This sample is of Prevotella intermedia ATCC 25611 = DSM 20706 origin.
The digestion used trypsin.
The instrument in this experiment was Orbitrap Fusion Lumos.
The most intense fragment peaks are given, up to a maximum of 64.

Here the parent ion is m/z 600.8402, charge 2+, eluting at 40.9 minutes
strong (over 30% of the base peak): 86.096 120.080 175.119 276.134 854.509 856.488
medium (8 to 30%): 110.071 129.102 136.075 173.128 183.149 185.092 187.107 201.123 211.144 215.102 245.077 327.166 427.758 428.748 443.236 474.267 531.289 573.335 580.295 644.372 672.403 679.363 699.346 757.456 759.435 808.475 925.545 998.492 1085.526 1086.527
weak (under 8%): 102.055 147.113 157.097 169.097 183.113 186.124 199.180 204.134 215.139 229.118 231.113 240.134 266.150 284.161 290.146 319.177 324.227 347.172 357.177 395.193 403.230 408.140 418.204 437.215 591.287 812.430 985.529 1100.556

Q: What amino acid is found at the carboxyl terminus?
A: Residue: arginine (R).

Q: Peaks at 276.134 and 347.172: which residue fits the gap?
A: The residue matching the gap of 71.038 is alanine (A), residue mass 71.037.

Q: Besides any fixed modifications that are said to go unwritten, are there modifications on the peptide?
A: No modification to report.

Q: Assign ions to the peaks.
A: y1 +R at 175.119, y3 +NE at 418.204, y4 +I at 531.289, y5 +I at 644.372, y6 +I at 757.456, y7 +P at 854.509, y7(2+) at 427.758, y8 +A at 925.545, b3 +AGF at 276.134, b4 +A at 347.172, a4 at 319.177, internal-PII at 324.227, internal-INE at 357.177, immonium L/I at 86.096, immonium E at 102.055, immonium F at 120.080

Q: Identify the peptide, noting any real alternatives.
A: {"AGFAPIIINER": "99%"}